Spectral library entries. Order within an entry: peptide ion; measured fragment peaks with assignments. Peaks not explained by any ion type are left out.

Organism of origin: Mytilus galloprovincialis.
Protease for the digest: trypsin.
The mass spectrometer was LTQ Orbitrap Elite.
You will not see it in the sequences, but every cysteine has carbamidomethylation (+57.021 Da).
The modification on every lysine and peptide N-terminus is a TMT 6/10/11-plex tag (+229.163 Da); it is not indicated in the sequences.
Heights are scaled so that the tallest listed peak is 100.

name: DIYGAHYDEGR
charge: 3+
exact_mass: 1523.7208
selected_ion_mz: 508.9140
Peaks
110.071 = 100.0% imm(H)
136.076 = 28.5% imm(Y)
158.092 = 14.7% y1-NH3
175.119 = 41.9% y1
230.171 = 15.6% cleaved tag
345.198 = 23.5% b1
361.184 = 22.3% y3
430.287 = 17.4% a2
458.281 = 32.7% b2
476.210 = 13.5% y4
621.343 = 25.5% b3
639.272 = 36.2% y5
678.365 = 56.5% b4
721.409 = 15.4% a5
749.401 = 22.9% b5
How sure: firm, 99%

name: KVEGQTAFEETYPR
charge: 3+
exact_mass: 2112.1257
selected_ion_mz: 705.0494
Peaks
120.081 = 40.0% imm(F)
136.076 = 67.5% imm(Y)
175.120 = 19.0% y1
230.170 = 81.9% cleaved tag
255.145 = 87.7% y2-NH3
272.171 = 38.4% y2
277.119 = 12.9% int FE
435.236 = 21.7% y3
536.282 = 42.8% y4
665.325 = 26.3% y5
794.369 = 36.7% y6
815.542 = 12.9% b3
941.435 = 69.1% y7
1012.474 = 91.5% y8
1113.515 = 60.4% y9
1172.702 = 16.1% b7
1241.571 = 16.2% y10
1298.600 = 100.0% y11
1427.629 = 63.3% y12
1526.706 = 94.8% y13
How sure: firm, 99%

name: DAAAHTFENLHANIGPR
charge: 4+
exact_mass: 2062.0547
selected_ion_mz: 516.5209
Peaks
110.071 = 100.0% imm(H)
120.081 = 7.0% imm(F)
175.118 = 4.8% y1
209.104 = 2.5% int AH
221.128 = 7.8% int TF-CO
230.170 = 6.5% cleaved tag
249.123 = 5.1% int TF
255.145 = 5.8% y2-NH3
277.118 = 2.7% int FE
312.166 = 8.1% y3-NH3
329.193 = 9.5% y3
345.197 = 4.0% b1
388.240 = 3.0% a2
391.161 = 3.2% int FEN
416.234 = 10.8% b2
442.278 = 4.4% y4
459.276 = 4.2% a3
487.271 = 30.3% b3
530.312 = 6.7% a4
539.295 = 2.9% y5-NH3
556.319 = 15.0% y5
558.309 = 42.4% b4
627.357 = 33.2% y6
695.367 = 2.7% b5
747.391 = 2.8% y7-NH3
764.417 = 18.0% y7
877.494 = 5.1% y8
991.538 = 4.5% y9
1102.569 = 1.9% y10-H2O
How sure: firm, 99%

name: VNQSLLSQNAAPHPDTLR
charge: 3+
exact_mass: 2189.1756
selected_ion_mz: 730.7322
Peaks
101.071 = 12.5% imm(Q)
110.071 = 61.1% imm(H)
230.170 = 47.2% cleaved tag
301.244 = 13.7% a1
389.250 = 27.0% y3
443.283 = 16.0% b2
543.345 = 14.9% a3
571.339 = 22.6% b3
601.330 = 75.9% y5
640.360 = 15.2% b4-H2O
658.372 = 66.8% b4
771.456 = 100.0% b5
835.442 = 90.2% y7
906.477 = 24.5% y8
971.568 = 25.0% b7
1091.556 = 30.3% y10
1306.650 = 16.4% y12
How sure: firm, 99%